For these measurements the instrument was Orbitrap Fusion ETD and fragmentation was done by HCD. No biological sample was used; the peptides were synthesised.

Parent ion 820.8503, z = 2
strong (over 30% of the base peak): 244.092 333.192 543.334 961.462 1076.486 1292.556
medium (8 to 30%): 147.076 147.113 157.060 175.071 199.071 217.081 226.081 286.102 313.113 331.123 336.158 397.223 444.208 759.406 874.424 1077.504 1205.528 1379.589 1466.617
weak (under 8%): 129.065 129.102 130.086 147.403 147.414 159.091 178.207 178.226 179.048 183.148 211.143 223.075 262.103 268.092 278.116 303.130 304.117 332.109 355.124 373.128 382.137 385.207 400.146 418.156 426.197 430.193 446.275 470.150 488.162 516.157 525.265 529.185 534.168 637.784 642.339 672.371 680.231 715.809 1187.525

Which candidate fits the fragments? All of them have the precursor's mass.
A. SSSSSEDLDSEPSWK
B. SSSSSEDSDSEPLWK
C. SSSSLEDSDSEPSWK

Select B (SSSSSEDSDSEPLWK).

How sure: 99%
Annotated peaks: 129.10 = y1-H2O | 130.09 = y1-NH3 | 147.08 = a2 | 147.11 = y1 | 157.06 = b2-H2O | 159.09 = immonium W | 175.07 = b2 | 183.15 = int PL-CO | 199.07 = int SE-H2O | 211.14 = int PL | 217.08 = int SE | 244.09 = b3-H2O | 262.10 = b3 | 286.10 = int SSE-H2O | 304.12 = int SSE | 331.12 = b4-H2O | 332.11 = int SED | 333.19 = y2 | 397.22 = int PLW | 418.16 = b5-H2O | 446.28 = y3 | 543.33 = y4 | 637.78 = y11-H2O++ | 672.37 = y5 | 680.23 = b7 | 759.41 = y6 | 874.42 = y7 | 961.46 = y8 | 1076.49 = y9 | 1077.50 = y9 13C | 1187.53 = y10-H2O | 1205.53 = y10 | 1292.56 = y11 | 1379.59 = y12 | 1466.62 = y13